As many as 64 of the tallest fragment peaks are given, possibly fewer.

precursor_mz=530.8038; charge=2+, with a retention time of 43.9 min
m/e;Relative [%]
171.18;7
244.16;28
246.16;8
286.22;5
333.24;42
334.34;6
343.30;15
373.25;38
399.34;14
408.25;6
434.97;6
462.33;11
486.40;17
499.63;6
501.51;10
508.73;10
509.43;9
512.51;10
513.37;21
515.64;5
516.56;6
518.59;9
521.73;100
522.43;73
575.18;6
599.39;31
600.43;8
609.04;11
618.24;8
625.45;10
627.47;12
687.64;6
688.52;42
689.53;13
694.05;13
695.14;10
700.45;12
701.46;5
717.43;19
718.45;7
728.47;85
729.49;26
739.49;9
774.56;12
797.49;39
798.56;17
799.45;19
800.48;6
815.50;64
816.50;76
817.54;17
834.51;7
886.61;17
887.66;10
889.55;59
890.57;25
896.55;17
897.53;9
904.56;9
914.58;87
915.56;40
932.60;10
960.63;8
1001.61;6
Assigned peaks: y2 at 246.16, y3 at 333.24, y4 at 462.33, y6 at 688.52, y8 at 904.56, b3 at 373.25, b4 at 486.40, b5 at 599.39, b6 at 728.47, b7 at 815.50, b7(2+) at 408.25, b8 at 914.58, b7-H2O at 797.49, b8-H2O at 896.55, a6 at 700.45, a8 or y8-H2O at 886.61, prec-H2O(2+) at 521.73, b5 13C at 600.43, y6 13C at 689.53, b6 13C at 729.49, b7-H2O 13C at 798.56, b8 13C at 915.56
Best candidate: RTDLLESVK
Confidence in the match: 0.99
Modified residues: none; Theoretical neutral mass: 1059.5924 Da; Error: +0.6 ppm; Share of listed intensity explained: 54%; Bond coverage: 7 of 8; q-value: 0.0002; Protein match: L-threonine dehydratase catabolic TdcB (tdcB, Q182J9); Protein positions: 22-30; Taxon: Clostridioides difficile; Observed mass: 1059.593 Da; Stretches of unproven order: T2-D3

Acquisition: The sample material stems from Clostridioides difficile 630. Sample details: strain: 630Δerm; material: cells; extract: cytosolic protein fraction; medium: brain heart infusion (BHI) complex medium; time: late exponential phase; internal standard: 15N-labelled cells grown on 15N-CDCM. The proteins were cleaved with trypsin. Recorded with CID fragmentation (instrument: LTQ Orbitrap Velos). Fragment m/z values are accurate only to about 0.5.